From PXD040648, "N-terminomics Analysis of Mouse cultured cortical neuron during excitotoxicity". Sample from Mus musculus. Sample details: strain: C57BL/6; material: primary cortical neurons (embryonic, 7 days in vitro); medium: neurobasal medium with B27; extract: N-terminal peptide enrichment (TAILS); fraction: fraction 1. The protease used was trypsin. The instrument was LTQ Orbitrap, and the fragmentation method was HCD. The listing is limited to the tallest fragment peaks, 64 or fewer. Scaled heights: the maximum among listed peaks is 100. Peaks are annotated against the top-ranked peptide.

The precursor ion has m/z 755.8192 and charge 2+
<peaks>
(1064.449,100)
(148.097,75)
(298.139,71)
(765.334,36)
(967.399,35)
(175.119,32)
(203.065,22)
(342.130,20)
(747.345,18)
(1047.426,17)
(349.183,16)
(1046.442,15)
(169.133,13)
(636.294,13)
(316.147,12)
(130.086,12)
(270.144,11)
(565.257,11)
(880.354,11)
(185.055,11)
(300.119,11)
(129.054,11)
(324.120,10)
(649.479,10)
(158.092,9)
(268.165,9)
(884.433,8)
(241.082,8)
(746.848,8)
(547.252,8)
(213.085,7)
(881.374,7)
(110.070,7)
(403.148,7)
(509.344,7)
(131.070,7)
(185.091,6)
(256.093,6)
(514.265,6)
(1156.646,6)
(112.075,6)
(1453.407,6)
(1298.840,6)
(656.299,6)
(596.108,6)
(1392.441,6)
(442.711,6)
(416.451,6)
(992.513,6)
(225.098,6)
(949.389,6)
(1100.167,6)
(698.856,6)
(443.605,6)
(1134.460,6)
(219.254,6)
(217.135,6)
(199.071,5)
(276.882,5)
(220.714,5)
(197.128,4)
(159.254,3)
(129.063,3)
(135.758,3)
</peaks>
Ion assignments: 175.119 (y1); 349.183 (y3); 565.257 (y5); 636.294 (y6); 765.334 (y7); 880.354 (y8); 967.399 (y9); 1064.449 (y10); 203.065 (b2); 316.147 (b3); 158.092 (y1-NH3); 547.252 (y5-H2O); 949.389 (y9-H2O); 1046.442 (y10-H2O); 1047.426 (y10-NH3); 185.055 (b2-H2O); 298.139 (b3-H2O); 185.091 (internal-PS); 300.119 (internal-PSD); 403.148 (internal-SDEA)
Proposed peptide: DSLMPSDEASESSR (99%)
Calculated mass: 1509.6253 Da | Error: -1.0 ppm | Explained intensity: 53% | Bond coverage: 10 of 13 | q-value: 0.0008 | Taxon: Mus musculus